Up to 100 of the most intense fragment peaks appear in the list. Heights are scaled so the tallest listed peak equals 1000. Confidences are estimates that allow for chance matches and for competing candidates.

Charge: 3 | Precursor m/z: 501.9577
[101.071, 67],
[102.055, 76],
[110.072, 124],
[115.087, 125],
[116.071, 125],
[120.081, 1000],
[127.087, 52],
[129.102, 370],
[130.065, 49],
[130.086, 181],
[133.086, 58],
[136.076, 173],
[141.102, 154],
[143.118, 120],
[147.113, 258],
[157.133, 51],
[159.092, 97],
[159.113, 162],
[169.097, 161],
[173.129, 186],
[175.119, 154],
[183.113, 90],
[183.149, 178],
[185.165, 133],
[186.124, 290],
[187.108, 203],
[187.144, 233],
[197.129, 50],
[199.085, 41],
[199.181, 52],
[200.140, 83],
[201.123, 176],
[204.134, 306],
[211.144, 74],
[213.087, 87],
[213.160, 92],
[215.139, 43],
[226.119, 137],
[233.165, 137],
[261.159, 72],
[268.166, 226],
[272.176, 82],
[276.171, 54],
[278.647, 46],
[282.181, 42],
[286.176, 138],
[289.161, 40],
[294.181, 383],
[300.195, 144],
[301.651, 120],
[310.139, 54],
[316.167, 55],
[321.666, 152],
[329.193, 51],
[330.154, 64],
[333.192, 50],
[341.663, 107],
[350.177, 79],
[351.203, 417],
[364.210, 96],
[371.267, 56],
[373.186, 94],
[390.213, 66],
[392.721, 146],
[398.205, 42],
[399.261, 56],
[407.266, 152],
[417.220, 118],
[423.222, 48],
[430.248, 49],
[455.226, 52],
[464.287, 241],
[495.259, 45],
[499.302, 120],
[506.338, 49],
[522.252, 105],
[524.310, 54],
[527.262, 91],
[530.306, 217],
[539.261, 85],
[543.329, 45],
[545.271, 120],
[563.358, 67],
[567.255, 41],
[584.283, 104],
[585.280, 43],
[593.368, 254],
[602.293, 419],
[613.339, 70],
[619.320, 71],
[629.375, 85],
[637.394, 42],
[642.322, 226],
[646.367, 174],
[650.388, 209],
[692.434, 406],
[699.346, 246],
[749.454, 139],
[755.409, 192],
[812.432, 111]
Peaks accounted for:
- 147.113: y1 +K
- 294.181: y2 +F
- 407.266: y3 +I
- 204.134: y3 2+
- 506.338: y4 +V
- 593.368: y5 +S
- 692.434: y6 +V
- 650.388: y12 2+
- 390.213: b3 +[Carbamidomethyl]-FGK
- 602.293: b5 +PD
- 301.651: b5 2+
- 699.346: b6 +P
- 350.177: b6 2+
- 812.432: b7 +I
- 129.102: y1-H2O
- 130.086: y1-NH3
- 276.171: y2-H2O
- 373.186: b3-NH3
- 584.283: b5-H2O
- 341.663: b6-NH3 2+
- 398.205: b7-NH3 2+
- 268.166: internal-VSV-H2O
- 286.176: internal-VSV
- 310.139: internal-PDP
- 399.261: internal-IVSV
- 423.222: internal-PDPI
- 120.081: F immonium
Ranking:
#1 [Carbamidomethyl]-FGKPDPIVSVIFK (prob. 40%)
#2 FGK[Carbamidomethyl]PDPIVSVIFK (prob. 20%)
#3 FGKPD[Carbamidomethyl]PIVSVIFK (prob. 10%)
Same sequence; the site is what is uncertain.

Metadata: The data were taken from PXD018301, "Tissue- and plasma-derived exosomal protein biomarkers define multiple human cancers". Species in the dataset: Homo sapiens and Mus musculus. Sample details: strain: 4T1 (breast cancer cell line); material: exosomes from cell culture supernatant; extract: sequential ultracentrifugation, tryptic digest. Digestion of the proteins employed trypsin. The spectra were recorded with HCD fragmentation.